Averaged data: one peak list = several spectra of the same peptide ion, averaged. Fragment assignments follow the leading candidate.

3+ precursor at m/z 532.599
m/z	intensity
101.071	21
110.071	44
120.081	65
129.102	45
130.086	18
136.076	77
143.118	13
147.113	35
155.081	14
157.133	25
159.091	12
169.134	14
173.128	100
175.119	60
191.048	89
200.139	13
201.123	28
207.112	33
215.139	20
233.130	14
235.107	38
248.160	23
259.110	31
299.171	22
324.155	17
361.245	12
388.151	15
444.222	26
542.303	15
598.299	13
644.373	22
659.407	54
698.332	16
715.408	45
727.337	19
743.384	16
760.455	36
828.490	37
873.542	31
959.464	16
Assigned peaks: y1 = 175.12; y4 = 444.22; y6 = 743.38; y8 = 959.46; y12++ = 698.33; b2 = 201.12; a2 = 173.13; imm(H) = 110.07; imm(W) = 159.09
Candidate: SIALDHTDWLGPDR [very likely]
Chemical formula: C70H106N20O23; Monoisotopic mass: 1594.7740 Da; Intensity explained: 26%; Order not shown by the fragments: S1-I2, A3-H6, T7-D8, W9-L10, G11-D13

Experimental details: The sample derives from Escherichia coli. Precursor fragmentation: HCD.